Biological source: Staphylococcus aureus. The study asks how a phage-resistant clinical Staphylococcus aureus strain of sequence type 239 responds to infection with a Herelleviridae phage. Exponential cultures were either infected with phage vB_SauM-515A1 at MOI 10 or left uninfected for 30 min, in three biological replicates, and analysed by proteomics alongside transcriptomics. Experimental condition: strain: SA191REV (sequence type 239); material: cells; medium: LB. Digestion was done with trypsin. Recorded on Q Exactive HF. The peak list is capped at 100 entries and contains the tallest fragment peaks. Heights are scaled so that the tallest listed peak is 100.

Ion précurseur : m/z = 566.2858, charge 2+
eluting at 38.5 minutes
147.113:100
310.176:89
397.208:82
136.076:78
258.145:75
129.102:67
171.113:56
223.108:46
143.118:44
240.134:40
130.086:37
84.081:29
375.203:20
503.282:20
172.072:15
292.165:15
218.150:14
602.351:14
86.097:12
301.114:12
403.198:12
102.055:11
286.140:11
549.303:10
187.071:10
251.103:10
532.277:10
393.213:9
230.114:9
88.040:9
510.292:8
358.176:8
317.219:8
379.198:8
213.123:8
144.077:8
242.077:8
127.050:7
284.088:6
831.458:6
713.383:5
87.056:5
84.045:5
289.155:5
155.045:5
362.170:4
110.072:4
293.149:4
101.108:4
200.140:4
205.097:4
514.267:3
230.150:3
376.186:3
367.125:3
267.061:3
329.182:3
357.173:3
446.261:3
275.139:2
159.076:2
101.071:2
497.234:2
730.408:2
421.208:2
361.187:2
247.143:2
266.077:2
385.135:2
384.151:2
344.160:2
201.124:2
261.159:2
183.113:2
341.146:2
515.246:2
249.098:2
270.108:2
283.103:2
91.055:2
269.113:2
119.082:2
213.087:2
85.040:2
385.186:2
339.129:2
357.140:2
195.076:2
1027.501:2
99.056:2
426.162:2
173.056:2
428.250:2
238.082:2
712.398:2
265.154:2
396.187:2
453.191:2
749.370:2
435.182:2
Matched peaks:
- 147.113: y(1)
- 218.150: y(2)
- 317.219: y(3)
- 446.261: y(4)
- 503.282: y(5)
- 602.351: y(6)
- 730.408: y(7)
- 831.458: y(8)
- 172.072: b(2)
- 301.114: b(3)
- 129.102: y(1)-H2O
- 130.086: y(1)-NH3
- 200.140: y(2)-H2O
- 201.124: y(2)-NH3
- 428.250: y(4)-H2O
- 712.398: y(7)-H2O
- 713.383: y(7)-NH3
- 155.045: b(2)-NH3
- 283.103: b(3)-H2O
- 284.088: b(3)-NH3
- 384.151: b(4)-H2O
- 385.135: b(4)-NH3
- 87.056: a(1)
- 144.077: a(2)
- 286.140: internal-VGE
- 329.182: internal-TQV
- 84.045: imm E-H2O
- 84.081: imm K-NH3
- 101.071: imm Q
- 101.108: imm K
- 102.055: imm E
Top candidate: NGETQVGEVAK, probability 0.99
Modified residues: none; Formula: C46H78N14O19; Error: +0.2 ppm; Share of listed intensity explained: 34%; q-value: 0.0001; Observed mass: 1130.557 Da; Order not fixed by the main ion series: N1-G2